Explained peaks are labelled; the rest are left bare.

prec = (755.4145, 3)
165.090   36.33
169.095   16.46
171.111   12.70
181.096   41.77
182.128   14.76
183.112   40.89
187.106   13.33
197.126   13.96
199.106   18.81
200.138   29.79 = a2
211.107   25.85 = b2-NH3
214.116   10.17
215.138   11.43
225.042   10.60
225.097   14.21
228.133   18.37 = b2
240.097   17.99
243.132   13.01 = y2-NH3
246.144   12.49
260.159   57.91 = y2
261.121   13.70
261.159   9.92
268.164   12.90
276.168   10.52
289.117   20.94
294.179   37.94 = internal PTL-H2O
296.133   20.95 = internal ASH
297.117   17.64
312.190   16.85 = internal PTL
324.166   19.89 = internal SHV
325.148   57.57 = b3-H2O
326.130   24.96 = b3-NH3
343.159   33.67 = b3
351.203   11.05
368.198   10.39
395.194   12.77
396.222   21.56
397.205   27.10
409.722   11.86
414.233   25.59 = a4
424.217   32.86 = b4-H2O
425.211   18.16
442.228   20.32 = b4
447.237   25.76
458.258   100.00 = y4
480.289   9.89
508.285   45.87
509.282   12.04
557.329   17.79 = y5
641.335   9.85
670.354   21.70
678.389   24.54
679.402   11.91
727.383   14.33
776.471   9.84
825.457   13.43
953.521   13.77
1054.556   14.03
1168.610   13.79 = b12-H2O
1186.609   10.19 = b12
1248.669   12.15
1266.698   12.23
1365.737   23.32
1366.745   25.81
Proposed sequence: QVDVPTLTGAFGILASHVPTLQ (high)
Modifications: none | Formula: C103H166N26O31 | Error: +0.2 ppm | Intensity explained: 42% | Bonds covered: 7 of 21 | Specificity: one end was not made by the enzyme | Stretches of unproven order: Q1-V2, P5-G12, I13-H17, P19-T20, L21-Q22

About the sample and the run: Cleavage enzyme: trypsin. For these spectra the fragmentation method was HCD.